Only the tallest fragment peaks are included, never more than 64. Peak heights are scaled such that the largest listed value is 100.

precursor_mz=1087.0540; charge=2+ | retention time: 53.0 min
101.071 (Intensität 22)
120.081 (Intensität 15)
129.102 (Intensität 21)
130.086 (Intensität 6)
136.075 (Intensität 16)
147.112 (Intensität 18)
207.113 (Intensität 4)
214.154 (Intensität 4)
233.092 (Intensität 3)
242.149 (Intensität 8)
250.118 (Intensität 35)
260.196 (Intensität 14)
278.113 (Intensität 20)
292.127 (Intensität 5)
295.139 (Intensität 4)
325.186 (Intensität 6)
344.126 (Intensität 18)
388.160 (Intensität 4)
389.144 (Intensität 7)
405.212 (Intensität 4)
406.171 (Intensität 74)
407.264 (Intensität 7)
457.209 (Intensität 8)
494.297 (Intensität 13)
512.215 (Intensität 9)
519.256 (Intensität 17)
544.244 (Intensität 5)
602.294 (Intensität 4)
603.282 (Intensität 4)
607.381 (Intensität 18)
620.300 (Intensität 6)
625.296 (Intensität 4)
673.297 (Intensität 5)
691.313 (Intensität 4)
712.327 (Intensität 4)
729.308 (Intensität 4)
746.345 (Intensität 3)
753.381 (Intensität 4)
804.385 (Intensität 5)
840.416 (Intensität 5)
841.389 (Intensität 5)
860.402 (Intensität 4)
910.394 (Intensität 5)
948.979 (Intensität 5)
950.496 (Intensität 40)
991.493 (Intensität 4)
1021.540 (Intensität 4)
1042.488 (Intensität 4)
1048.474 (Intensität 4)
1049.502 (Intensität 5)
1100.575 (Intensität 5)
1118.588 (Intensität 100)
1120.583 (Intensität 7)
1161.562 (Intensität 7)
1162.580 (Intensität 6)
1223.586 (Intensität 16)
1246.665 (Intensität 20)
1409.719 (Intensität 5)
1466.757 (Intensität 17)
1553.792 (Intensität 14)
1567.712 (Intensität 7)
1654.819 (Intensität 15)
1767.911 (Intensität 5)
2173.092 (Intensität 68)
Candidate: NYQLTSGYKPAPMDLSFIK
P(correct): 99%
Modifications: none
Precursor error: +0.4 ppm
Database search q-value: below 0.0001
Taxon: Mus musculus
Observed mass: 2172.093 Da
Order not shown by the fragments: N1-Y2, G7-Y8, P12-D14
Labelled peaks: 101.071 [imm(Q)], 120.081 [imm(F)], 129.102 [y1-H2O], 130.086 [y1-NH3], 136.075 [imm(Y)], 147.112 [y1], 214.154 [int(QL-CO)], 242.149 [int(QL)], 250.118 [a2], 260.196 [y2], 278.113 [b2], 292.127 [int(YQ)], 344.126 [int(PMD)], 388.160 [b3-H2O], 389.144 [b3-NH3], 405.212 [int(YQL)], 406.171 [b3], 407.264 [y3], 457.209 [int(PMDL)], 494.297 [y4], 512.215 [int(PAPMD)], 519.256 [b4], 544.244 [int(PMDLS)], 602.294 [b5-H2O], 603.282 [b5-NH3], 607.381 [y5], 620.300 [b5], 625.296 [int(PAPMDL)], 691.313 [int(PMDLSF)], 746.345 [b7-H2O], 840.416 [b15²⁺], 910.394 [b8-NH3], 950.496 [y8], 1021.540 [y9], 1100.575 [y10-H2O], 1118.588 [y10], 1223.586 [b11], 1246.665 [y11], 1466.757 [y13], 1553.792 [y14], 1654.819 [y15], 1767.911 [y16], 2173.092 [prec]

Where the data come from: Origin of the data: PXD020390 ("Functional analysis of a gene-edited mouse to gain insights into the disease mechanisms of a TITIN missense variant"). The sample derives from Mus musculus. Conditions of this sample: material: heart. Digestion was done with trypsin. The measurements were made on Q Exactive.